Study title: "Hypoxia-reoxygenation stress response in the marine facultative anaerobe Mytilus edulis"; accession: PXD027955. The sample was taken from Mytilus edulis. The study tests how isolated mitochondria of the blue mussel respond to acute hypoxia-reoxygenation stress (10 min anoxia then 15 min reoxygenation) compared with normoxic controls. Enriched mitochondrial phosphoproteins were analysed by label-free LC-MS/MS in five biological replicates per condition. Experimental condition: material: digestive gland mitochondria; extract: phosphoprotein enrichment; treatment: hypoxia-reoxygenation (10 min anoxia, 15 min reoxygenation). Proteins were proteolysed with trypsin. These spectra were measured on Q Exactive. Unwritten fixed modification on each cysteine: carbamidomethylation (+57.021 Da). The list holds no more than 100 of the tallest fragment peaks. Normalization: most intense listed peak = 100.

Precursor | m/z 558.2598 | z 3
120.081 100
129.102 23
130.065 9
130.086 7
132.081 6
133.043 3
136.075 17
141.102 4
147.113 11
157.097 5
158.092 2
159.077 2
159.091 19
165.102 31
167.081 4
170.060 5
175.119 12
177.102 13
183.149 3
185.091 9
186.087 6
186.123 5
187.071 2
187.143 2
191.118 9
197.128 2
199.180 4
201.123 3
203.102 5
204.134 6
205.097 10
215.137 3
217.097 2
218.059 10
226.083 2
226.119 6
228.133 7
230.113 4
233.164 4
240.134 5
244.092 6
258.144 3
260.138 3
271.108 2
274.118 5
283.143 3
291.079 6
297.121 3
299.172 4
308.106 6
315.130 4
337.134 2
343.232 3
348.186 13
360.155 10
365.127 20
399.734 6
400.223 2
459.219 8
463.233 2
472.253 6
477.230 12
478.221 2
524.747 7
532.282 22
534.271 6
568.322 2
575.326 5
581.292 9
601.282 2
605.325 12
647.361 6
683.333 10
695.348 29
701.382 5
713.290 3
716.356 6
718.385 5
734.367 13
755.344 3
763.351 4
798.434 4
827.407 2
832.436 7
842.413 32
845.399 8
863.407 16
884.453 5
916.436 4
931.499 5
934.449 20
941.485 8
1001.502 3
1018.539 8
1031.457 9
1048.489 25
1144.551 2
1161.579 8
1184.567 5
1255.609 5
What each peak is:
147.113 y1
204.134 y2
348.186 y4
477.230 y5
605.325 y6
734.367 y7
863.407 y8
934.449 y9
1048.489 y10
524.747 y10^2
1161.579 y11
581.292 y11^2
683.333 y13^2
763.351 y14^2
308.106 b2
365.127 b3
129.102 y1-18
130.086 y1-17
186.123 y2-18
459.219 y5-18
230.113 y5-18^2
716.356 y7-18
845.399 y8-18
916.436 y9-18
1031.457 y10-17
1144.551 y11-17
337.134 a3
158.092 internal-NA-28
159.077 internal-EG-28
177.102 internal-GF-28
186.087 internal-NA
187.071 internal-EG
205.097 internal-GF
218.059 internal-CG
228.133 internal-LN
240.134 internal-EK-18
258.144 internal-EK
297.121 internal-NAE-18
299.172 internal-LNA
315.130 internal-NAE
120.081 imm(F)
133.043 imm(C(cam))
Proposed peptide: FCGFLNAEEKEGSGK
Conf.: 99%
Modifications: only the fixed ones | Elemental formula: C72H109N19O25S | Intensity explained: 53% | Backbone bonds with an ion: 13 of 14 | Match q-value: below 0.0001 | Organism: Mytilus edulis | Measured neutral mass: 1671.758 Da | Residues whose order the peaks leave open: G12-S13